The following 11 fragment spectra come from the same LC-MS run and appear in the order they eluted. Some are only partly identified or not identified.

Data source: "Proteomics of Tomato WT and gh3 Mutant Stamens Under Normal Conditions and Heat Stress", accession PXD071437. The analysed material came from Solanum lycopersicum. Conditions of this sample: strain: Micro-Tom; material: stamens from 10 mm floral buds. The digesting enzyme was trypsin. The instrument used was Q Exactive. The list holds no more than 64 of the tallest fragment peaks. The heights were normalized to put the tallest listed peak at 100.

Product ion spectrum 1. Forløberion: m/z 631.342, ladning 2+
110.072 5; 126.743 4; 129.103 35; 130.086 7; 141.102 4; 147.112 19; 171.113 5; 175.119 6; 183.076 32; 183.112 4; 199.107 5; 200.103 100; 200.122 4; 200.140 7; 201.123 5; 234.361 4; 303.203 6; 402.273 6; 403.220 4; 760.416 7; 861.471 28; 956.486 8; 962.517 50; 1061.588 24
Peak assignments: [(147.112, "y1 +K"), (303.203, "y3 +GV"), (402.273, "y4 +V"), (760.416, "y7 +TEQ"), (861.471, "y8 +T"), (962.517, "y9 +T"), (1061.588, "y10 +V"), (200.103, "b2 +AQ"), (129.103, "y1-H2O"), (130.086, "y1-NH3"), (183.076, "b2-NH3"), (183.112, "int. VT-H2O"), (201.123, "int. VT"), (403.220, "int. VTTT")]
Interpretation: AQVTTTEQVGVK isolated at M+1 (prob. 0.99)

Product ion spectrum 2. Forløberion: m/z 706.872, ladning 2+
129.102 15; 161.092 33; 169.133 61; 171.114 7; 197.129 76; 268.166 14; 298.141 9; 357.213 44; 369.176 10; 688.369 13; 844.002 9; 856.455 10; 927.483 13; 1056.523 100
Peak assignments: [(161.092, "y2 +AA"), (357.213, "y4 +PV"), (688.369, "b7"), (856.455, "b9 +PA"), (927.483, "b10 +A"), (1056.523, "b11 +E"), (169.133, "int. PV-CO"), (171.114, "int. VA"), (197.129, "int. PV"), (268.166, "int. PVA"), (298.141, "int. AEP"), (369.176, "int. PAAE")]
Interpretation: VKANTSSPAAEPVAA (prob. 0.90)

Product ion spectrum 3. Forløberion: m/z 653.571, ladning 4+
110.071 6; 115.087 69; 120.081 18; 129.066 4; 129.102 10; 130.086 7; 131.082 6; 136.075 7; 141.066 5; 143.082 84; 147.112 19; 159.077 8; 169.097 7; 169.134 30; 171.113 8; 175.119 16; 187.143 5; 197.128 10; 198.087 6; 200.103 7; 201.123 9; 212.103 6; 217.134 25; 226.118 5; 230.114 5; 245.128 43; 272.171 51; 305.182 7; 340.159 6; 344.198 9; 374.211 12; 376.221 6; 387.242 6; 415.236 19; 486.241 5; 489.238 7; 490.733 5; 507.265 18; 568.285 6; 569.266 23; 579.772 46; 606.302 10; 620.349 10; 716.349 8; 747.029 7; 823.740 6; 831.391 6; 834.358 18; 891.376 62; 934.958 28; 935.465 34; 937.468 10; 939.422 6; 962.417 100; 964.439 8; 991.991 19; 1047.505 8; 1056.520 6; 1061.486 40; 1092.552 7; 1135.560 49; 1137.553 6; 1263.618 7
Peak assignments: [(147.112, "y1 +K"), (305.182, "y3 +SA"), (376.221, "y4 +A"), (507.265, "y5 +M"), (620.349, "y6 +L"), (937.468, "y9 +TSE"), (1135.560, "y11 +PT"), (568.285, "y11^2"), (1263.618, "y12 +Q"), (934.958, "y17^2"), (991.991, "y18^2 +N"), (747.029, "y21^3 +GAQ"), (143.082, "b2 +AA"), (129.102, "y1-H2O"), (130.086, "y1-NH3"), (201.123, "y2-NH3"), (245.128, "y5-H2O^2"), (1047.505, "y19-NH3^2"), (115.087, "a2"), (200.103, "int. AAG"), (212.103, "int. AGT-H2O"), (230.114, "int. AGT"), (340.159, "int. QNP"), (606.302, "int. PNEHK"), (110.071, "Imm-H"), (935.465, "y17^2 iso1")]
Interpretation: AAAGTGAQNPNEHKQPTTSELMASAK isolated at M+1 (prob. 0.90)

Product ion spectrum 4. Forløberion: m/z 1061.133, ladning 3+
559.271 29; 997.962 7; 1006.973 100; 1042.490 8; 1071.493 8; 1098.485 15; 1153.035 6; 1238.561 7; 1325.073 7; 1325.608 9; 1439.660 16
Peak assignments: [(1098.485, "y12"), (1325.608, "y14 +QV"), (1439.660, "y16 +GG"), (1006.973, "y22^2"), (1042.490, "y23^2 +A"), (1325.073, "y29^2"), (997.962, "y22-H2O^2")]
Interpretation: SDNSQSSGNYGAPPNGAHGGQVGYGGGYGGAPSR isolated at M+1 (prob. 0.60) or something unlisted (prob. 0.40)

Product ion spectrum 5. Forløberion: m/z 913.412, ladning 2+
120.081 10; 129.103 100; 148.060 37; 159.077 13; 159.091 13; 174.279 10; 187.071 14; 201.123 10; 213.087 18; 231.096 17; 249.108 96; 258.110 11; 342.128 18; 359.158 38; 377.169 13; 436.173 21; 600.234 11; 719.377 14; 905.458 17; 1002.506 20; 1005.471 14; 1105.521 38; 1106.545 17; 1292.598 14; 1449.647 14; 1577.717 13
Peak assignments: [(148.060, "y1 +E"), (249.108, "y2 +T"), (377.169, "y3 +Q"), (159.077, "b2 +TG"), (719.377, "b7"), (905.458, "b8 +W"), (1105.521, "b10 +EA"), (1449.647, "b14"), (1577.717, "b15 +Q"), (231.096, "y2-H2O"), (359.158, "y3-H2O"), (187.071, "int. GE"), (258.110, "int. EAG"), (120.081, "Imm-F"), (159.091, "Imm-W")]
Interpretation: TGKPTSFWEAGESAQTE (prob. 0.90)

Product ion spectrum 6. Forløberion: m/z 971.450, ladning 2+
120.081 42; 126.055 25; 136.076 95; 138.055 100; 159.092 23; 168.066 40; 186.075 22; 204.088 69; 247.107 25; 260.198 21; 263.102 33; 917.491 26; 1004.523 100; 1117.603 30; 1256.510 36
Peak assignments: [(260.198, "y2 +LK"), (917.491, "y9"), (1004.523, "y10 +S"), (1117.603, "y11 +I"), (263.102, "b2 +FD"), (120.081, "Imm-F")]
Interpretation: FDANGDGM(+15.99)ISGDELSGVLK isolated at M+1 (prob. 0.85) or something unlisted (prob. 0.15)

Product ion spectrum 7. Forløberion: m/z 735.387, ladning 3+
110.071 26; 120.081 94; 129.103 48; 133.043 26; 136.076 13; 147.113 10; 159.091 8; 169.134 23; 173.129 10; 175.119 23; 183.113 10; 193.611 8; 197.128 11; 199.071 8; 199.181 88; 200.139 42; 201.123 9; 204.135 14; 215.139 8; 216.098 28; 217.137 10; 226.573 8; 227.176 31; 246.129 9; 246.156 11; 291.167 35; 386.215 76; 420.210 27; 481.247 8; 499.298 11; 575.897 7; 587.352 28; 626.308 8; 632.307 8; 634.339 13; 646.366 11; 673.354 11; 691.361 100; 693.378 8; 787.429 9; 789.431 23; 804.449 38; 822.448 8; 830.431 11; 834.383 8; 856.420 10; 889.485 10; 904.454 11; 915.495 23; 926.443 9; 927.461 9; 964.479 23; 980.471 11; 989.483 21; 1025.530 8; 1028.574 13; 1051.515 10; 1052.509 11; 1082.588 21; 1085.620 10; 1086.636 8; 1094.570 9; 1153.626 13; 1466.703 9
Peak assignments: [(147.113, "y1 +K"), (204.135, "y2 +G"), (291.167, "y3 +S"), (420.210, "y4 +E"), (634.339, "y6 +TI"), (691.361, "y7 +G"), (804.449, "y8 +I"), (964.479, "y9 +C(+57.02)"), (1051.515, "y10 +S"), (989.483, "y18^2"), (227.176, "b2 +LL"), (1082.588, "b9"), (1153.626, "b10 +A"), (129.103, "y1-H2O"), (673.354, "y7-H2O"), (787.429, "y8-NH3"), (980.471, "y18-H2O^2"), (822.448, "b7-H2O"), (199.181, "a2"), (197.128, "int. TL-H2O"), (215.139, "int. TL"), (110.071, "Imm-H"), (120.081, "Imm-F"), (133.043, "Imm-C(cam)")]
Interpretation: LLEFVHTLEASC(+57.02)IGTIESGK (prob. 0.90)

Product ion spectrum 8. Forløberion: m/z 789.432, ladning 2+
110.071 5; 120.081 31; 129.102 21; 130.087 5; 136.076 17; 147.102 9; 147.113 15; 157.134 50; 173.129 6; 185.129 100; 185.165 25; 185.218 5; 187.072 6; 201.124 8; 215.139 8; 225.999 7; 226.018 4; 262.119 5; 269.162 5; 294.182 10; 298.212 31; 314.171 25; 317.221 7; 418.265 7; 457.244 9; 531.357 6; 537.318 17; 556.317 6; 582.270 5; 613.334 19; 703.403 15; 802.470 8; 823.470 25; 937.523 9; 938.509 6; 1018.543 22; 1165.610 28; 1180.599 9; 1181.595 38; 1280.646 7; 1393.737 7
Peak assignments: [(147.113, "y1 +K"), (294.182, "y2 +F"), (457.244, "y3 +Y"), (556.317, "y4 +V"), (613.334, "y5 +G"), (823.470, "y7 +PL"), (937.523, "y8 +N"), (1181.595, "y10 +N(+0.98)E"), (1280.646, "y11 +V"), (1393.737, "y12 +L"), (185.129, "b2 +LA"), (298.212, "b3 +L"), (129.102, "y1-H2O"), (130.087, "y1-NH3"), (157.134, "a2"), (120.081, "Imm-F"), (136.076, "Imm-Y")]
Interpretation: LALVN(+0.98)ENPLGVYFK (prob. 0.60) or LALVNEN(+0.98)PLGVYFK (prob. 0.35)
The fragments leave the site open.

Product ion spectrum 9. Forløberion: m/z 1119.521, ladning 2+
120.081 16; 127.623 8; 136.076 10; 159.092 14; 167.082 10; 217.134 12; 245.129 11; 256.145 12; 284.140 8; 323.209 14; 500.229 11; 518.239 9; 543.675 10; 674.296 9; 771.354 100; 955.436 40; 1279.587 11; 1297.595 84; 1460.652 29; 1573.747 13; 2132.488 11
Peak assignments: [(674.296, "y6"), (771.354, "y7 +P"), (955.436, "y9 +PS"), (1297.595, "y13"), (1460.652, "y14 +Y"), (1573.747, "y15 +L"), (245.129, "b2 +FP"), (518.239, "b4 +WS"), (1279.587, "y13-H2O"), (500.229, "b4-H2O"), (217.134, "a2"), (256.145, "int. PW-CO"), (284.140, "int. PW"), (323.209, "int. PPK"), (120.081, "Imm-F"), (136.076, "Imm-Y"), (159.092, "Imm-W")]
Interpretation: FPWSFLYPSSAPSPPKGDEE (prob. 0.90)

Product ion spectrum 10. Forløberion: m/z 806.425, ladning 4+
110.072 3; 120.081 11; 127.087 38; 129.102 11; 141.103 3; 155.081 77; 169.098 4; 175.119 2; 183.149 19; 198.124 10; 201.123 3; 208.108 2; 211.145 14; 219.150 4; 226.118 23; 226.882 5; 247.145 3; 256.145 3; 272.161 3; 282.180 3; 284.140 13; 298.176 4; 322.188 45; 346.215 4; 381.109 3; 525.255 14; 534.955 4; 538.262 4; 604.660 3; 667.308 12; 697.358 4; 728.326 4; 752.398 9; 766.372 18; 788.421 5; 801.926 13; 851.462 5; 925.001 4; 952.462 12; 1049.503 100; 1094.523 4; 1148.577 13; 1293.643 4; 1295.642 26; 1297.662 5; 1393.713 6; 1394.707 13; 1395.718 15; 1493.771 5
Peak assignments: [(175.119, "y1 +R"), (322.188, "y2 +F"), (538.262, "y4 +TD"), (667.308, "y5 +E"), (766.372, "y6 +V"), (1049.503, "y8 +PW"), (525.255, "y8^2"), (1148.577, "y9 +V"), (1295.642, "y10 +F"), (1394.707, "y11 +V"), (1493.771, "y12 +V"), (1293.643, "y23^2"), (1393.713, "y25^2 +SL"), (155.081, "b2 +GP"), (226.118, "b3 +A"), (208.108, "b3-H2O"), (127.087, "a2"), (198.124, "a3"), (141.103, "int. PA-CO"), (169.098, "int. PA"), (183.149, "int. PL-CO"), (201.123, "int. LS"), (211.145, "int. PL"), (219.150, "int. VF-CO"), (247.145, "int. VF"), (256.145, "int. PW-CO"), (272.161, "int. SLA"), (282.180, "int. APL"), (284.140, "int. PW"), (298.176, "int. PLS"), (346.215, "int. VVF"), (728.326, "int. PWVETD"), (110.072, "Imm-H"), (120.081, "Imm-F"), (1395.718, "y11 iso1")]
Interpretation: GPAPLSLALAHADVDDGKVVFVPWVETDFR isolated at M+1 (prob. 0.99)

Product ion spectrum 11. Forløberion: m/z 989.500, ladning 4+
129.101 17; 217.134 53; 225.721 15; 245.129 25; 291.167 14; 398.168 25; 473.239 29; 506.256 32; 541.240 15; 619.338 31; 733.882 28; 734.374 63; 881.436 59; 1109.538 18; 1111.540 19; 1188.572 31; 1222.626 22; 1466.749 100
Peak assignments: [(291.167, "y3 +GSK"), (506.256, "y5 +NT"), (619.338, "y6 +I"), (734.374, "y7 +D"), (881.436, "y8 +F"), (1109.538, "y10 +DL"), (1222.626, "y11 +L"), (1466.749, "y13 +PF"), (733.882, "y13^2"), (129.101, "y1-H2O"), (217.134, "int. PF-CO"), (245.129, "int. PF"), (398.168, "int. PEGN"), (473.239, "int. PFLD")]
Interpretation: VKKEDDGDTYILLNGSGATPEGNIPFLDLFDINTGSK isolated at M+1 (prob. 0.45) or VKKEDDGDTYILLN(+0.98)GSGATPEGNIPFLDLFDINTGSK (prob. 0.15) or something unlisted (prob. 0.40)
Deamidation and a 13C precursor both add about 1 Da.